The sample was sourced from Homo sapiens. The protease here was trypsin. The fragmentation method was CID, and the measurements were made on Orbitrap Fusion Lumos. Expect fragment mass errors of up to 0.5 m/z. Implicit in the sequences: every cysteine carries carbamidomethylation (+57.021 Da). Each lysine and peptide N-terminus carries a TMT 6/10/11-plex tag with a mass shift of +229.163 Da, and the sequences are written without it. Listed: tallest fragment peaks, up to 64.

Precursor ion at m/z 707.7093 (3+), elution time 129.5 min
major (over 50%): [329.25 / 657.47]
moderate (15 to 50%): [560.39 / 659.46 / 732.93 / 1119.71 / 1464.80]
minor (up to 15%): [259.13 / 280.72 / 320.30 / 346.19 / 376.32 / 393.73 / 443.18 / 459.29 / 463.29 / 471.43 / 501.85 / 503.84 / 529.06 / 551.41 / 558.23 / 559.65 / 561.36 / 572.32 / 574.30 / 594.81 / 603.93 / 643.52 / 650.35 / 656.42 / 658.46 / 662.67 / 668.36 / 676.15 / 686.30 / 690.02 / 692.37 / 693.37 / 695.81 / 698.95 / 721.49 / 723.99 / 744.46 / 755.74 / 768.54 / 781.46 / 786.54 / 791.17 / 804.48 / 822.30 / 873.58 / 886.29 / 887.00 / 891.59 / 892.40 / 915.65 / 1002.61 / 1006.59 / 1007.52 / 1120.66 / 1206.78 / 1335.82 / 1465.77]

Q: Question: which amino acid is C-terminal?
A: Lysine, symbol K.

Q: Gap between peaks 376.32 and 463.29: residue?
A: With a residue mass of 87.03, serine (S) matches the gap of 86.97.

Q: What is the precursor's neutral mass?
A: 2120.106 Da, from (m/z − 1.00728) × 3.

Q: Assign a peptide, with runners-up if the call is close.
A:
1) DLNATFDLSEEPPSK: firm

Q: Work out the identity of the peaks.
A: 280.72 [y3++]; 329.25 [y4++]; 376.32 [y1]; 393.73 [y5++]; 463.29 [y2]; 501.85 [y7++]; 503.84 [b7++]; 560.39 [y3 or b8++]; 572.32 [b3]; 603.93 [b9++]; 643.52 [b4]; 657.47 [y4]; 658.46 [y4 isotope]; 659.46 [b10-H2O++]; 668.36 [b10++]; 723.99 [b11-H2O++]; 732.93 [b11++]; 744.46 [b5]; 781.46 [b12++]; 786.54 [y5]; 891.59 [b6]; 892.40 [b6 isotope]; 915.65 [y6]; 1002.61 [y7]; 1006.59 [b7]; 1007.52 [b7 isotope]; 1119.71 [b8]; 1120.66 [b8 isotope]; 1206.78 [b9]; 1335.82 [b10]; 1464.80 [b11]; 1465.77 [b11 isotope]

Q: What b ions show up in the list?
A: b3, b4, b5, b6, b7, b8, b9, b10, b11 and b12.